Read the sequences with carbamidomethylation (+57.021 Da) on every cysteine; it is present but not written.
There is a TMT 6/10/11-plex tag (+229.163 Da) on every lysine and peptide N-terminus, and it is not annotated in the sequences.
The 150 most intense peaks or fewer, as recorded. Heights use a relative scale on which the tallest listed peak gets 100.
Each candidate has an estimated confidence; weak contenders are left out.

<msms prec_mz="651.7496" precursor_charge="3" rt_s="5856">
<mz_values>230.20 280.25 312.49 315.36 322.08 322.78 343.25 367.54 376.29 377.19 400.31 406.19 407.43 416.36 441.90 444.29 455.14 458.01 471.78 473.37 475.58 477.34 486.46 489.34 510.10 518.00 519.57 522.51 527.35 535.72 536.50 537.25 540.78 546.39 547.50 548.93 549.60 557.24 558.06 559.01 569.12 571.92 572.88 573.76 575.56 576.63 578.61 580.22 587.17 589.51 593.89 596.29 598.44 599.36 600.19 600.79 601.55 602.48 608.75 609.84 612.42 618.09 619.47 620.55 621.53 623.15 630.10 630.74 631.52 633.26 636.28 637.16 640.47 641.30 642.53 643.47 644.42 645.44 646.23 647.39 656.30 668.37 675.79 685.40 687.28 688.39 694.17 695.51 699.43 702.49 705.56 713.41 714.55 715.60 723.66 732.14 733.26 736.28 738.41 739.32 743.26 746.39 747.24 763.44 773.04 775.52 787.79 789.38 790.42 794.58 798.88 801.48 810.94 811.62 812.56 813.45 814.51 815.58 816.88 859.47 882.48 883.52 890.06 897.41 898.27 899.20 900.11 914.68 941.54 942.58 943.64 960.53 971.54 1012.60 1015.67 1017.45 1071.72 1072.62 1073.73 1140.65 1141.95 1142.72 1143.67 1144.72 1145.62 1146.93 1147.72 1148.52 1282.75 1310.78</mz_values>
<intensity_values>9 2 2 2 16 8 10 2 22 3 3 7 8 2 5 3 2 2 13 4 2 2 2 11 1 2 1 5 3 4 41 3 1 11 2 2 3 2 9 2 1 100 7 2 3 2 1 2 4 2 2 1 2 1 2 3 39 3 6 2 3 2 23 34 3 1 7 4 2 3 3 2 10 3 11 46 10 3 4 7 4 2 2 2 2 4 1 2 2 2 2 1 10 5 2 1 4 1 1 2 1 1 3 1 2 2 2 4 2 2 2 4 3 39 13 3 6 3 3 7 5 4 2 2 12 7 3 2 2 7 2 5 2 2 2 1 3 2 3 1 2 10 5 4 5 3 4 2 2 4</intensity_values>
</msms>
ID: KIIEEAPAPGIK - almost certain
Calculated monoisotopic mass: 1952.2279 Da | Explained intensity: 47% | Bond coverage: 8 of 11 | From protein: Methylcrotonoyl-CoA carboxylase subunit alpha, mitochondrial (MCCC1, Q96RQ3) | Species: Homo sapiens | Neutral mass: 1952.227 Da | Residues whose order the peaks leave open: K1-E4
Peak assignments:
| m/z | ion |
|---|---|
| 376.29 | y1 |
| 489.34 | y2 |
| 546.39 | y3 |
| 643.47 | y4 |
| 714.55 | y5 |
| 811.62 | y6 |
| 882.48 | y7 |
| 441.90 | y7++ |
| 942.58 | b4 |
| 471.78 | b4++ |
| 1071.72 | b5 |
| 536.50 | b5++ |
| 1142.72 | b6 |
| 571.92 | b6++ |
| 620.55 | b7++ |
| 1310.78 | b8 |
| 377.19 | y1 isotope |
| 547.50 | y3 isotope |
| 644.42 | y4 isotope |
| 715.60 | y5 isotope |
| 812.56 | y6 isotope |
| 943.64 | b4 isotope |
| 1072.62 | b5 isotope |
| 1143.67 | b6 isotope |

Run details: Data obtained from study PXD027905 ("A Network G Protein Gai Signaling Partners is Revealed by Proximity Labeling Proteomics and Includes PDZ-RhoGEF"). Sampled organism(s): Homo sapiens. Digestion enzyme: trypsin. Acquisition: CID on Orbitrap Fusion. Fragment masses are of low resolution, good to about 0.5 m/z.